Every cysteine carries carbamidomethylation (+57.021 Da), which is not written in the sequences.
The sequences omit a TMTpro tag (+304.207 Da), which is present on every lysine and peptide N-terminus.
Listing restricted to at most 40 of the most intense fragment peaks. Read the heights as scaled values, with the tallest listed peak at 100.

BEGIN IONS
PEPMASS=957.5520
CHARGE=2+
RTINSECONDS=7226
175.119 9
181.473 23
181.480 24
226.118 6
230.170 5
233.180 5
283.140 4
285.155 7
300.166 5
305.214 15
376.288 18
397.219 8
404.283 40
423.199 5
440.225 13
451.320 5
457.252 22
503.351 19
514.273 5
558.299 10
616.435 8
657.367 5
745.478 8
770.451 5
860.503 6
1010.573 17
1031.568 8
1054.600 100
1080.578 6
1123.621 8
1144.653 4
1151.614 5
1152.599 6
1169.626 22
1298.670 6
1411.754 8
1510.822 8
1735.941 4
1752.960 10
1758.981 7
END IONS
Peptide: VVLEDGNLLVTPGAGR
Match probability: 99%
Formula: C78[13C]7H145N21[15N]2O26 | Error: -0.6 ppm | Bond coverage: 11 of 15 | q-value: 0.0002 | Protein match: Dihydropyrimidinase-related protein 4 (Dpysl4, O35098) | Location: 452-467 | Observed mass: 1913.089 Da
Peak labels:
- 175.12: y1
- 226.12: PGA internal
- 283.14: PGAG internal
- 285.16: GNL internal
- 305.21: intact tag
- 376.29: a1
- 404.28: b1
- 440.23: y5-17
- 457.25: y5
- 503.35: b2
- 558.30: y6
- 616.44: b3
- 657.37: y7
- 745.48: b4
- 770.45: y8
- 860.50: b5
- 1031.57: b7
- 1054.60: y11
- 1144.65: b8
- 1151.61: y12-18
- 1152.60: y12-17
- 1169.63: y12
- 1298.67: y13
- 1411.75: y14
- 1510.82: y15

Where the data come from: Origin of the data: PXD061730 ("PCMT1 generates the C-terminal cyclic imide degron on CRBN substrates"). Species listed for the study: Homo sapiens and Mus musculus. Experimental condition: run type: fraction series; material: hippocampus; tmt channels: wild type and Crbn knockout mice (4 each); fraction: 10. The digest was prepared with trypsin. Fragmentation: HCD; instrument: Orbitrap Eclipse.